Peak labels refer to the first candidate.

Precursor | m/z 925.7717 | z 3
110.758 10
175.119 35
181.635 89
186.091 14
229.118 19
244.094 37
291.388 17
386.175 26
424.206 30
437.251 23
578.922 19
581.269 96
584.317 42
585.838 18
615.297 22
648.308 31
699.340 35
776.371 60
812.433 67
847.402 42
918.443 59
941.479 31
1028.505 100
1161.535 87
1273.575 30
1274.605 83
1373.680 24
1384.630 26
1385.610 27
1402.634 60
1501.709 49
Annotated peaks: 175.12 = y1 +R, 437.25 = y3 +YV, 584.32 = y4 +F, 699.34 = y5 +D, 812.43 = y6 +L, 941.48 = y7 +E, 1028.51 = y8 +S, 1273.58 = y10 +NM, 1402.63 = y11 +E, 1501.71 = y12 +V, 386.18 = b3 +RND, 648.31 = b5 +YV, 776.37 = b6 +Q, 847.40 = b7 +A, 424.21 = b7++, 918.44 = b8 +A, 1161.54 = b10 +NE, 581.27 = b10++, 1274.61 = b11 +L, 1373.68 = b12 +V, 1384.63 = y11-H2O, 1385.61 = y11-NH3, 229.12 = int(VE), 244.09 = int(NE)
Best candidate: RNDYVQAANELVENMSELDFYVR [0.99]
Molecular formula: C120H183N33O41S; Mass error: -1.3 ppm; Share of listed intensity explained: 86%; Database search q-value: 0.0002; Measured neutral mass: 2774.293 Da

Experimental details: Species sampled: Arabidopsis thaliana. Conditions of this sample: genotype: DCS3 overexpression (HA tag); treatment: immunoprecipitation bait DCS3 (HA tag). Digestion of the proteins employed trypsin. Instrument: Orbitrap Fusion, HCD.